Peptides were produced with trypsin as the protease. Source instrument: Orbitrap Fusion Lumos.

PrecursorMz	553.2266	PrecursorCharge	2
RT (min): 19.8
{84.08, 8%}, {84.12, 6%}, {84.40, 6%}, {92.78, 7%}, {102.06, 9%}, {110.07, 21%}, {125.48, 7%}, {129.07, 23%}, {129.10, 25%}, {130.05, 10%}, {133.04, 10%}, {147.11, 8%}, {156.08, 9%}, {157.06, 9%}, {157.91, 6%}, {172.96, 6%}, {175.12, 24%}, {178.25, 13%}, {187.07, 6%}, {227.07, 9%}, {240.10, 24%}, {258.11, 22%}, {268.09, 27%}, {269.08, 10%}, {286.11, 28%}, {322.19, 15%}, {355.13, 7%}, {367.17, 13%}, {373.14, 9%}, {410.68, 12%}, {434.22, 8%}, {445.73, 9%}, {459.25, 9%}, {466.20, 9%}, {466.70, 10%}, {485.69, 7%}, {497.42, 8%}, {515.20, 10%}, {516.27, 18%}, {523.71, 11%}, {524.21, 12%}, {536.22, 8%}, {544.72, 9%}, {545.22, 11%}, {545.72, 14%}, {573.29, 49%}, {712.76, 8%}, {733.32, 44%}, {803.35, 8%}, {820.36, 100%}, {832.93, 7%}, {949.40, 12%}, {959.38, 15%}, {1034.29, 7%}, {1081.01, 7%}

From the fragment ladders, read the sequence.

A precursor at m/z 553.2266 with charge 2+ means a neutral mass of 1104.439 Da.

y series | from C-terminus | start H2O + H+ (19.018):
y1 175.12: +156.10 = R
y2 322.19: +147.07 = F
y3 459.25: +137.06 = H
y4 516.27: +57.02 = G
y5 573.29: +57.02 = G
y6 733.32: +160.03 = C(+57.02)
y7 820.36: +87.04 = S
y8 949.40: +129.04 = E
Delta mass, final y ion to intact peptide (MH+): 156.05 = N with the terminal +42.01

Reading from the N-terminal end, the b series starts at a proton (1.007):
b1 157.06: +156.05 = N with the terminal +42.01
b2 286.11: +129.05 = E
b3 373.14: +87.03 = S

The matching peptide is [Acetyl]-NESC[Carbamidomethyl]GGHFR; 1104.441 Da is its calculated mass.

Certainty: fairly high
Ion assignments: Imm-E = 102.06; Imm-H = 110.07; a1 = 129.07; Imm-C(cam) = 133.04; b1 = 157.06; y1 = 175.12; a2 = 258.11; b2-H2O = 268.09; b2-NH3 = 269.08; b2 = 286.11; y2 = 322.19; b3-H2O = 355.13; y6(2+) = 367.17; b3 = 373.14; y7(2+) = 410.68; y3 = 459.25; y8-H2O(2+) = 466.20; y8-H2O(2+)+i = 466.70; y4 = 516.27; precursor-NH3(2+) = 544.72; precursor-NH3(2+)+i = 545.22; precursor-NH3(2+)+2i = 545.72; y5 = 573.29; y6 = 733.32; y7 = 820.36; y8 = 949.40